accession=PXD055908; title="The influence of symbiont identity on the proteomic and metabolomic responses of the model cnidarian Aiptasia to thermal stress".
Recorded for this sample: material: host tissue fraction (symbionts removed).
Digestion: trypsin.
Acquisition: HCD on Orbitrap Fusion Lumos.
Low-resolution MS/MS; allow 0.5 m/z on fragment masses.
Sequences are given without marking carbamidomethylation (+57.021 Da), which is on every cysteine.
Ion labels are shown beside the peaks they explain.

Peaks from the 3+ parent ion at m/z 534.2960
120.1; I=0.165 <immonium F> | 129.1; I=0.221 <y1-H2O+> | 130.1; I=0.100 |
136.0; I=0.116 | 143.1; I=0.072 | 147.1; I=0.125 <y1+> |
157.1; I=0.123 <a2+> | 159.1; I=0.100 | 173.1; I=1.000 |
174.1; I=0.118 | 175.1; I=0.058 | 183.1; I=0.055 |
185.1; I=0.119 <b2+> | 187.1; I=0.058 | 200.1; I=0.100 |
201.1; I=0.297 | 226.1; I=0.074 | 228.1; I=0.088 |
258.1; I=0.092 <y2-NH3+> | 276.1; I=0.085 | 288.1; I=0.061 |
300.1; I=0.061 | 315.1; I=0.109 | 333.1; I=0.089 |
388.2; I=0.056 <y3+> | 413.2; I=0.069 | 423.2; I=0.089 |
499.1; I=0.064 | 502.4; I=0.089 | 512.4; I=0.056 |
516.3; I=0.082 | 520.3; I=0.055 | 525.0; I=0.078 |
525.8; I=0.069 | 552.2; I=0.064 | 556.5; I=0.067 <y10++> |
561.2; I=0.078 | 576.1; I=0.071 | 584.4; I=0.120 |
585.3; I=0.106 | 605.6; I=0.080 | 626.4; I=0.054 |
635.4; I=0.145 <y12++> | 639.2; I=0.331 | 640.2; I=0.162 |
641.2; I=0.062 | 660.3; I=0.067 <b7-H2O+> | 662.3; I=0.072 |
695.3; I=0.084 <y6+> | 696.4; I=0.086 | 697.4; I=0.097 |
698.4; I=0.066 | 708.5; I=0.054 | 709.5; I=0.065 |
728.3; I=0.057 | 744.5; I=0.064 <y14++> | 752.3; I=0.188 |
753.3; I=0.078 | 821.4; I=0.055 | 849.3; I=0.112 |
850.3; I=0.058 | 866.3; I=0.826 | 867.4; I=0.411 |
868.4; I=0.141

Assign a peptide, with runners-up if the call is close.
1. IAFTGSTEVGHIIQK [near certain]